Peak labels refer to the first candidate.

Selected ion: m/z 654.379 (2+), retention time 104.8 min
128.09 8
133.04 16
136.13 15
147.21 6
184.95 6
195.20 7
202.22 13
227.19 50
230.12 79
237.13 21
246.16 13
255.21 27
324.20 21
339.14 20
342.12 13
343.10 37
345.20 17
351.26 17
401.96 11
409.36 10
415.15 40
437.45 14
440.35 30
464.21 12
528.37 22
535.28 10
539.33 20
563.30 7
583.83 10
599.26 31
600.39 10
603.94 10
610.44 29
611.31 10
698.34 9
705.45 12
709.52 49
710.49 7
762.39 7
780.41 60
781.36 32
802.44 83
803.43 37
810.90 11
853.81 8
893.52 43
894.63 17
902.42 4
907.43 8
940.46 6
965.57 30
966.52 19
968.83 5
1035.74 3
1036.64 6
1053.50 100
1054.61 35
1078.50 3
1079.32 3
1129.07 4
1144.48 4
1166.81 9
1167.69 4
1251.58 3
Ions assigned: 147.21 = y1, 227.19 = a2, 237.13 = b2-H2O, 246.16 = y2, 255.21 = b2, 415.15 = b3, 440.35 = y4, 528.37 = b4, 539.33 = y5, 583.83 = y11^2+, 599.26 = b5, 600.39 = b5 M+1, 610.44 = y6, 611.31 = y6 M+1, 698.34 = b6, 709.52 = y7, 710.49 = y7 M+1, 762.39 = y8-H2O, 780.41 = y8, 781.36 = y8 M+1, 893.52 = y9, 894.63 = y9 M+1, 907.43 = b9-H2O, 1036.64 = y10-NH3, 1053.50 = y10, 1054.61 = y10 M+1, 1166.81 = y11, 1167.69 = y11 M+1
Best hit: [+42.0106]-VLC[+57.0215]LAVAVGHVK
Est. probability: 85%
PTMs: acetylation on the N-terminus and carbamidomethylation on C3
Formula: C59H102N16O15S
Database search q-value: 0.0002
From protein: Large ribosomal subunit protein uL1 (rpl10a, Q6PC69)
Organism: Danio rerio
Precursor neutral mass: 1306.743 Da
Order not shown by the fragments: G9-H10

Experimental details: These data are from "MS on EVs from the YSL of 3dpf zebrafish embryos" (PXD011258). The material is from Danio rerio. The sample: material: extracellular vesicles. The peptides result from digestion with trypsin. Spectra from LTQ Orbitrap, fragmentation method HCD. Low-resolution MS/MS; allow 0.5 m/z on fragment masses.